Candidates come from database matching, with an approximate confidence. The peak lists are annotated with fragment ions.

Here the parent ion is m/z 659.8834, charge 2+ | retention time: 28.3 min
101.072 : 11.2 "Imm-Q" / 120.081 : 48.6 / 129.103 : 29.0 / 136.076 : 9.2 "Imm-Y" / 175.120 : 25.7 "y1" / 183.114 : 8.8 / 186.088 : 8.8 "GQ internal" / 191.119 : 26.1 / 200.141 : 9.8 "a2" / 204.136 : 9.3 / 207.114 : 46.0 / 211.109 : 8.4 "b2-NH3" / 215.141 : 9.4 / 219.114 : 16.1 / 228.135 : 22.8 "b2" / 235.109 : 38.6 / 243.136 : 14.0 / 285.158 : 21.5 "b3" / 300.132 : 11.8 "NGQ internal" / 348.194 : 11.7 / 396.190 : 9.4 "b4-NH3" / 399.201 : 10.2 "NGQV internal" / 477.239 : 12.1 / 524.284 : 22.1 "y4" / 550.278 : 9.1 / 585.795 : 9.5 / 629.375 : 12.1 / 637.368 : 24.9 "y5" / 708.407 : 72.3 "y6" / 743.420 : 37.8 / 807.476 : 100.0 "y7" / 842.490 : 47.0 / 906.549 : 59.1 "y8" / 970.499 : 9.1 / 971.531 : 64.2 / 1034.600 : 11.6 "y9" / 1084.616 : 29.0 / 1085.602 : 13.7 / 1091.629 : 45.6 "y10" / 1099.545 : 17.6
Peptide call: LNGQVVALSVYR
Match confidence: 99%
Next best: n/a
PTMs: none
Precursor mass error: +8.9 ppm
Explained intensity: 48%
Bonds covered: 8 of 11
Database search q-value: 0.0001
Observed mass: 1317.752 Da

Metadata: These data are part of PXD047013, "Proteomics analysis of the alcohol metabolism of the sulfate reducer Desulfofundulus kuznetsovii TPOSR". organism=Desulfofundulus sp. TPOSR. Digestion: trypsin. Data were collected with HCD fragmentation on Orbitrap Exploris 480.